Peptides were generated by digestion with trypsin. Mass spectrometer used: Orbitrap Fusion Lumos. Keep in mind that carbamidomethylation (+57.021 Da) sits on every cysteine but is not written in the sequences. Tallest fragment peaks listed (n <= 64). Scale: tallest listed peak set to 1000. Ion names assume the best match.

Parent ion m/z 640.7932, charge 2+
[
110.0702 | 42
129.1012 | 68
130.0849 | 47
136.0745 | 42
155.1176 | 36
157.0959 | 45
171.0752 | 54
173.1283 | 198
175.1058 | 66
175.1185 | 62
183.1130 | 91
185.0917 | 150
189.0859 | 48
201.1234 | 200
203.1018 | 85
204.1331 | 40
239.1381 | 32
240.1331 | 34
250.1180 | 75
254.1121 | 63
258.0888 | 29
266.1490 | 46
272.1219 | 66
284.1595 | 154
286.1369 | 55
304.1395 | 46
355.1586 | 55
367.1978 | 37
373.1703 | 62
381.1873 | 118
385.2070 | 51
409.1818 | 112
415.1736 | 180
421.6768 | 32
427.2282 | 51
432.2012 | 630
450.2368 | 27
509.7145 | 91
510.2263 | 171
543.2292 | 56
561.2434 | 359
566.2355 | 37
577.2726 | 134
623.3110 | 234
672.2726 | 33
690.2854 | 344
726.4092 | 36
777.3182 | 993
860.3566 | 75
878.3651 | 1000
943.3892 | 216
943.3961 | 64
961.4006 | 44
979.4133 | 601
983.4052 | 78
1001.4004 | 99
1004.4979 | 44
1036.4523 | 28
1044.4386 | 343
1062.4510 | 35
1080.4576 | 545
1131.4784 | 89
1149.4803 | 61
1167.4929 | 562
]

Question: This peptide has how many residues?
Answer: Residues: 11.

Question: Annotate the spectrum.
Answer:
ion	m/z
y1	175.12
y3	432.20
y4	561.24
y5	690.29
y6	777.32
y7	878.37
y8	979.41
y9	1080.46
y10	1167.49
b2	201.12
y3-NH3	415.17
y4-H2O	543.23
y5-H2O	672.27
y7-H2O	860.36
y8-H2O	961.40
y9-H2O	1062.45
y10-H2O	1149.48
b2-H2O	183.11
b3-H2O	284.16
b4-H2O	385.21
a2	173.13
int ST-H2O	171.08
int TT-CO	175.11
int TT-H2O	185.09
int ST	189.09
int TT	203.10
int PC	258.09

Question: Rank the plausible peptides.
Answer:
1) ISTTTSEEPCR (firm, 99%)